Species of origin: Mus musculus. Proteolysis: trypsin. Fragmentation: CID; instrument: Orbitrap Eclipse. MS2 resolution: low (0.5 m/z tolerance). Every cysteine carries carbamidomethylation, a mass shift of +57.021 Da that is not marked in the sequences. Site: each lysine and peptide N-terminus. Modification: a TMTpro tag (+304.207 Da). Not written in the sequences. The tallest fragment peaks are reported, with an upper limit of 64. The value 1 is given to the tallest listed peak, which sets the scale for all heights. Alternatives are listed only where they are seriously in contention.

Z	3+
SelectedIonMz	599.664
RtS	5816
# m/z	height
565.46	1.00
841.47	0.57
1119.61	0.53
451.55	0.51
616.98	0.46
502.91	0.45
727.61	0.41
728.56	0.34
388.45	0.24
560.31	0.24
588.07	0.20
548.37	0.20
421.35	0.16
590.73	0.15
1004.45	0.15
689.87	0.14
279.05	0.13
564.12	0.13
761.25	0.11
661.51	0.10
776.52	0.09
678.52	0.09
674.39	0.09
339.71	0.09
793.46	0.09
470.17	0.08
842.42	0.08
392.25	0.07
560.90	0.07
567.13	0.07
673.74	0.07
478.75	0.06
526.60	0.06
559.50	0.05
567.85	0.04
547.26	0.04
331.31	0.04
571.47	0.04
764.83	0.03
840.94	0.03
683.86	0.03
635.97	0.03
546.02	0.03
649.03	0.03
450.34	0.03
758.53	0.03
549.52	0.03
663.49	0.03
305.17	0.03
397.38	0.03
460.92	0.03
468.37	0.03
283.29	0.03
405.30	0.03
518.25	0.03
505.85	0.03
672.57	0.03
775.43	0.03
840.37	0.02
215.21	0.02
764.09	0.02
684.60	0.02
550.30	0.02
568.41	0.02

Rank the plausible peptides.
YMELYDLNK (0.99)

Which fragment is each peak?
283.29 is y2²⁺, 339.71 is y3²⁺, 388.45 is y4-H2O²⁺, 397.38 is y4²⁺, 421.35 is b4²⁺, 451.55 is y1, 468.37 is b1, 470.17 is y5-H2O²⁺ or y5-NH3²⁺, 478.75 is y5²⁺, 502.91 is b5²⁺, 548.37 is y2-NH3, 549.52 is y2-NH3 iso1, 560.31 is b6²⁺, 565.46 is y2, 571.47 is a2, 616.98 is b7²⁺, 661.51 is y3-NH3, 678.52 is y3, 776.52 is y4-NH3, 793.46 is y4, 841.47 is b4, 842.42 is b4 iso1, 1004.45 is b5, 1119.61 is b6